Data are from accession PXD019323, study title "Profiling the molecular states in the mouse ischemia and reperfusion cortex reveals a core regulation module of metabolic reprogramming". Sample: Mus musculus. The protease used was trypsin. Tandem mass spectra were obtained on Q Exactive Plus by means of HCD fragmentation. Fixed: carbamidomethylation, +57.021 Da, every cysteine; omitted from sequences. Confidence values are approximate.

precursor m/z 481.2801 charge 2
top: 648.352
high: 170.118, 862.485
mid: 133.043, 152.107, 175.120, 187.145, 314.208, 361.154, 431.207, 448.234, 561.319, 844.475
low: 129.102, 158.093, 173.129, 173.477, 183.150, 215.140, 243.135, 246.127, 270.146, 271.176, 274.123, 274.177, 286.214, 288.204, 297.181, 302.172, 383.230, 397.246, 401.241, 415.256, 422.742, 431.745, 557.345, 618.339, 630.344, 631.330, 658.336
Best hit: VK(hib)SLCLR - fairly confident
PTMs: hydroxyisobutyrylation on K2 | Calculated monoisotopic mass: 960.5426 Da | Explained intensity: 77% | Cleavages seen: 6 of 6 | Protein's organism: Mus musculus | Observed mass: 960.546 Da | Residues whose order the peaks leave open: none
Fragment annotation:
  133.043 C(cam) immonium
  158.093 y1-17
  175.120 y1
  246.127 internal LC-28
  271.176 y2-17
  274.123 internal LC
  274.177 internal K(hib)S-28
  286.214 a2
  288.204 y2
  297.181 b2-17
  302.172 internal K(hib)S
  314.208 b2
  361.154 internal SLC
  383.230 b3-18
  397.246 internal K(hib)SL-18
  401.241 b3
  415.256 internal K(hib)SL
  422.742 y6-18^2+
  431.207 y3-17
  431.745 y6^2+
  448.234 y3
  561.319 y4
  630.344 y5-18
  631.330 y5-17
  648.352 y5
  844.475 y6-18
  862.485 y6